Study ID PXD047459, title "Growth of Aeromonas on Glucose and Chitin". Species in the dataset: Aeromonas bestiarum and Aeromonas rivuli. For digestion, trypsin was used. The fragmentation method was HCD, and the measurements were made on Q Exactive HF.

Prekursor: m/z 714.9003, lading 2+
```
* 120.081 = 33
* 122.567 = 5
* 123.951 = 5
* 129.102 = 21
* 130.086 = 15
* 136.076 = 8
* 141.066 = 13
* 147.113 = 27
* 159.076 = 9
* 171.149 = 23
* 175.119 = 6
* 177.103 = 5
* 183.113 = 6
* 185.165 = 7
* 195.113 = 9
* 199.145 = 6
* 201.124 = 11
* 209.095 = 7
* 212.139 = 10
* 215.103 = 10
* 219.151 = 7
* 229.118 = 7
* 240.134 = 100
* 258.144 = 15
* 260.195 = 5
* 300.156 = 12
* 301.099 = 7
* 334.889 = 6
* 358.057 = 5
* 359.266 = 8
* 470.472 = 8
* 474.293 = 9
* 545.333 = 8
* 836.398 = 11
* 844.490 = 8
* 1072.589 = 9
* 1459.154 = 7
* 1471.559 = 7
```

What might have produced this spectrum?
GTVVDIDALADVIK (confidence 99%)

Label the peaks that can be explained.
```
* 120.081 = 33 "n/a"
* 122.567 = 5 "n/a"
* 123.951 = 5 "n/a"
* 129.102 = 21 "y1-H2O"
* 130.086 = 15 "y1-NH3"
* 136.076 = 8 "n/a"
* 141.066 = 13 "b2-H2O"
* 147.113 = 27 "y1"
* 159.076 = 9 "b2"
* 171.149 = 23 "internal VV-CO"
* 175.119 = 6 "n/a"
* 177.103 = 5 "n/a"
* 183.113 = 6 "internal TV-H2O"
* 185.165 = 7 "n/a"
* 195.113 = 9 "n/a"
* 199.145 = 6 "internal VV"
* 201.124 = 11 "internal TV"
* 209.095 = 7 "n/a"
* 212.139 = 10 "n/a"
* 215.103 = 10 "internal VD"
* 219.151 = 7 "n/a"
* 229.118 = 7 "internal DI"
* 240.134 = 100 "b3-H2O"
* 258.144 = 15 "b3"
* 260.195 = 5 "y2"
* 300.156 = 12 "internal IDA"
* 301.099 = 7 "n/a"
* 334.889 = 6 "n/a"
* 358.057 = 5 "n/a"
* 359.266 = 8 "y3"
* 470.472 = 8 "n/a"
* 474.293 = 9 "y4"
* 545.333 = 8 "y5"
* 836.398 = 11 "n/a"
* 844.490 = 8 "y8"
* 1072.589 = 9 "y10"
* 1459.154 = 7 "n/a"
* 1471.559 = 7 "n/a"
```

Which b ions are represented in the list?
b2 and b3.